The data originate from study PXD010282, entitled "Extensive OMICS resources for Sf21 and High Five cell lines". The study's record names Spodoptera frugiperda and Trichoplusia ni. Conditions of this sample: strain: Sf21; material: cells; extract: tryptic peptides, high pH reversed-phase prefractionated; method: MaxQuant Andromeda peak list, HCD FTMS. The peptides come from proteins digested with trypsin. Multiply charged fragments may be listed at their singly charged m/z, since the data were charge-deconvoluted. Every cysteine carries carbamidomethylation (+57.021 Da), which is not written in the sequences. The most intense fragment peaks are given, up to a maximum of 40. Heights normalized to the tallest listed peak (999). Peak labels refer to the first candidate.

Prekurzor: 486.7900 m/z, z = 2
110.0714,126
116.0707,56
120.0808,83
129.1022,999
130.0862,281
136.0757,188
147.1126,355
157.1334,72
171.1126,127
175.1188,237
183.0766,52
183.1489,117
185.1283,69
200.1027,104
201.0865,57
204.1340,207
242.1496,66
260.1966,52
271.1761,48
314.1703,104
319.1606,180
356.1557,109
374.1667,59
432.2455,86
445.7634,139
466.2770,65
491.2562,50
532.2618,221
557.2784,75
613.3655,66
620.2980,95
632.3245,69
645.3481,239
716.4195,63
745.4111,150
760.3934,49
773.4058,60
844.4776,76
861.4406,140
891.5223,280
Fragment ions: 147.1126 = y1 +K, 260.1966 = y2 +L, 844.4776 = y8, 129.1022 = y1-H2O, 130.0862 = y1-NH3
First choice: KAEIEAALK, 90%
Mods: none
Molecular formula: C43H77N11O14
Calculated monoisotopic mass: 971.5651 Da
Matched intensity: 31%
Bonds covered: 3 of 8
Neutral mass: 971.565 Da
Order not shown by the fragments: A2-A7